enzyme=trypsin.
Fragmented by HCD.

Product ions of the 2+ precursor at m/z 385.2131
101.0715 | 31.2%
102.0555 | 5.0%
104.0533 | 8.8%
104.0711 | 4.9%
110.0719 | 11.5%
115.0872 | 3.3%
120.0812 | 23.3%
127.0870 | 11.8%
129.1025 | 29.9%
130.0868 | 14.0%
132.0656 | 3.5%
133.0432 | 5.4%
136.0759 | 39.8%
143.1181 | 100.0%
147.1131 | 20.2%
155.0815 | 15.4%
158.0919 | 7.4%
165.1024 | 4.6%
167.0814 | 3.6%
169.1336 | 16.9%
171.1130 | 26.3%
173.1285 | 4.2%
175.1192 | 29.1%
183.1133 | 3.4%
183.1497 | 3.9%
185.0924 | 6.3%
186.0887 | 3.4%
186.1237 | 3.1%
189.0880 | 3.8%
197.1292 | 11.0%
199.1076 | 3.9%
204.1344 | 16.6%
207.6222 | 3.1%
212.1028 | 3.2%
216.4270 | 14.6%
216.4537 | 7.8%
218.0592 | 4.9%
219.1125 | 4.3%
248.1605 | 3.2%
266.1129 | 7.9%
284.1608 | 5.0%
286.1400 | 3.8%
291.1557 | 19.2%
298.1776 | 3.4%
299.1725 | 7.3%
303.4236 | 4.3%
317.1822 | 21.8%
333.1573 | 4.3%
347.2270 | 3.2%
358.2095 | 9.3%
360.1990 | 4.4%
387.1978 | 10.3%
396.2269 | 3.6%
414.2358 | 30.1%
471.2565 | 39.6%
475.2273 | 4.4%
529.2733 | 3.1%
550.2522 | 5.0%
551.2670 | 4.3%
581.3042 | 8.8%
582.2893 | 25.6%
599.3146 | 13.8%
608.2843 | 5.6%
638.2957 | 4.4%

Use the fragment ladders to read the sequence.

The neutral mass calculated from the precursor m/z 385.2131 and charge 2+ is 768.412 Da.

The y series goes from the C-terminus, and its starting value is water plus a proton (19.018):
y1 147.1131: +128.0953 = K
y2 204.1344: +57.0213 = G
y3 317.1822: +113.0478 = P(+15.99)
y4 414.2358: +97.0536 = P
y5 471.2565: +57.0207 = G
y6 599.3146: +128.0581 = Q
Spacing between the final y ion and MH+: 170.10 = a gap that could be A + V, or G + L/I

Stepping through the b ions from the N-terminus, beginning from a proton (1.007):
b2 171.1130: +170.1057 = a gap that could be A + V, or G + L/I
b3 299.1725: +128.0595 = Q

Putting the steps together: <gap 170.1057>QGPP(ox)GK. This is not a full sequence.

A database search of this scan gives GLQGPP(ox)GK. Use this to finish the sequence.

GL accounts for the 170.1057 gap (calc. 170.106).
The peptide's calculated mass is 768.413 Da.

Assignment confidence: 90%
Assigned peaks: 147.1131 y1; 204.1344 y2; 317.1822 y3; 414.2358 y4; 207.6222 y4++; 471.2565 y5; 599.3146 y6; 171.1130 b2; 299.1725 b3; 129.1025 y1-H2O; 130.0868 y1-NH3; 186.1237 y2-H2O; 396.2269 y4-H2O; 199.1076 y4-NH3++; 582.2893 y6-NH3; 143.1181 a2; 127.0870 internal GP-CO; 155.0815 internal GP; 158.0919 internal QG-CO; 186.0887 internal QG; 101.0715 immonium Q